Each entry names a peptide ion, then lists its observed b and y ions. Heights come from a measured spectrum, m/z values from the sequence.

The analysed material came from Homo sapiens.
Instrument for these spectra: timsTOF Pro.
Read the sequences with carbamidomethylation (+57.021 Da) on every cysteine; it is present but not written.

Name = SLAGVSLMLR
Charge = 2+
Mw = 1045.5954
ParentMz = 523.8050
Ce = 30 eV
#Ion m/z,I,Annotation
272.1605,0.37,b3
329.1819,0.43,b4
419.2435,0.27,y3
532.3276,0.16,y4
619.3596,0.61,y5
718.4280,0.28,y6
775.4495,1.00,y7
846.4866,0.85,y8

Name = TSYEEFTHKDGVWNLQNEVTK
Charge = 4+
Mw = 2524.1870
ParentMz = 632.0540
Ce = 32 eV
#Ion m/z,I,Annotation
248.1605,0.33,y2
347.2289,0.42,y3
352.1503,0.20,b3
416.2322,0.27,y7²⁺
476.2715,0.40,y4
481.1929,0.67,b4
590.3144,0.84,y5
610.2355,0.11,b5
718.3730,1.00,y6
790.8544,0.20,b13²⁺
831.4570,0.40,y7
834.4286,0.48,y14²⁺
847.8759,0.57,b14²⁺
858.3516,0.35,b7
904.4179,0.33,b15²⁺
945.5000,0.23,y8
968.4472,0.30,b16²⁺
1131.5793,0.28,y9
1295.5538,0.25,b11

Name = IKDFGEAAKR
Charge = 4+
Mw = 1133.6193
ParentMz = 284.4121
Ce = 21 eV
#Ion m/z,I,Annotation
303.2139,0.84,y2
374.2510,1.00,y3
445.2881,0.68,y4
574.3307,0.60,y5
631.3522,0.87,y6

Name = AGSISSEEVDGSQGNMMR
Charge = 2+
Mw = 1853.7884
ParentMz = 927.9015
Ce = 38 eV
#Ion m/z,I,Annotation
551.2429,1.00,y4
761.3312,0.76,b8
823.3549,0.45,y7
995.4033,0.76,y9
1094.4717,0.51,y10
1223.5143,0.57,y11

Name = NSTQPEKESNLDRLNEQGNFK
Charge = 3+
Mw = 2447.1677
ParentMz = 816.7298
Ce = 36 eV
#Ion m/z,I,Annotation
294.1812,1.00,y2
303.1299,0.36,b3
408.2242,0.21,y3
465.2456,0.19,y4
553.2911,0.24,y9²⁺
593.3042,0.13,y5
657.2839,0.47,b6
722.3468,0.39,y6
724.3680,0.33,y12²⁺
750.3578,0.59,b13²⁺
832.4053,0.14,y14²⁺
896.4528,0.49,y15²⁺
914.4214,0.19,b8
992.4720,0.49,b17²⁺
1009.5005,0.23,y17²⁺
1073.5298,0.25,y18²⁺
1078.0042,0.39,b19²⁺
1124.0536,0.41,y19²⁺
1151.5383,0.26,b20²⁺

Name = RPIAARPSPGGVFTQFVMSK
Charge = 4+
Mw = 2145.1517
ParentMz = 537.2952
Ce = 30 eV
#Ion m/z,I,Annotation
333.2139,0.84,b6²⁺
365.1853,0.46,y3
425.2563,0.86,b8²⁺
464.2537,0.37,y4
502.2934,0.78,b10²⁺
509.3195,0.73,b5
530.8041,1.00,b11²⁺
580.3384,0.43,b12²⁺
611.3221,0.43,y5
653.8726,0.69,b13²⁺
704.3964,0.64,b14²⁺
739.3807,0.28,y6
741.3765,0.97,y14²⁺
768.4257,0.44,b15²⁺
840.4284,0.13,y7
1003.5796,0.38,b10

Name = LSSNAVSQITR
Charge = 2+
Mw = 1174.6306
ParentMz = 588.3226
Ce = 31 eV
#Ion m/z,I,Annotation
276.1666,0.60,y2
402.1983,0.70,b4
473.2354,0.74,b5
517.3093,0.49,y4
572.3038,0.34,b6
604.3413,1.00,y5
659.3359,0.06,b7
703.4097,0.66,y6
774.4468,0.77,y7
888.4897,0.64,y8
975.5218,0.36,y9
1062.5538,0.14,y10

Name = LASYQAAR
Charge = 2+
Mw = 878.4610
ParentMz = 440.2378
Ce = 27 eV
#Ion m/z,I,Annotation
317.1932,0.70,y3
445.2518,0.69,y4
608.3151,0.44,y5
695.3471,1.00,y6
766.3842,0.41,y7